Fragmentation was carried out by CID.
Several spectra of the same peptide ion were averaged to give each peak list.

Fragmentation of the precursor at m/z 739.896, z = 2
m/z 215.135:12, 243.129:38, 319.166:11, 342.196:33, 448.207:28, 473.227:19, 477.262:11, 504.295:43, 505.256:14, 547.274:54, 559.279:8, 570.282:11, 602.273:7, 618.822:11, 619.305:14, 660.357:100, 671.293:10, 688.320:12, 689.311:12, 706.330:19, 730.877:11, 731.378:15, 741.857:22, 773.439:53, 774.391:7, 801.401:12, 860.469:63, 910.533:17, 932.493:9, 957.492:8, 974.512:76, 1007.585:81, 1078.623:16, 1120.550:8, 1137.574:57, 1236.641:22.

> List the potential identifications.
LEVYNSIIVESGR, near certain, 99%

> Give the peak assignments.
ion	m/z
a(2)	215.135
b(2)	243.129
y(3)	319.166
b(3)	342.196
y(4)	448.207
a(4)	477.262
b(4)	505.256
y(5)	547.274
b(5)-NH3	602.273
y(11)++	618.822
y(6)	660.357
b(6)-H2O	688.320
b(6)	706.330
precursor-H2O++	730.877
precursor-NH3++	731.378
y(7)	773.439
b(7)-H2O	801.401
y(8)	860.469
b(8)	932.493
y(9)-NH3	957.492
y(9)	974.512
y(10)-NH3	1120.550
y(10)	1137.574
y(11)	1236.641

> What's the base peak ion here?
Ion y(6) is the peak at m/z 660.357: the last 6 residues (IVESGR), charge 1+.

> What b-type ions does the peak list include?
b2, b3, b4, b6 and b8.

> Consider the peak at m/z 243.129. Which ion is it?
The peak at m/z 243.129 is assigned to b(2), which represents the first 2 residues (LE), charge 1+.

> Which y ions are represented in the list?
y3, y4, y5, y6, y7, y8, y9, y10 and y11.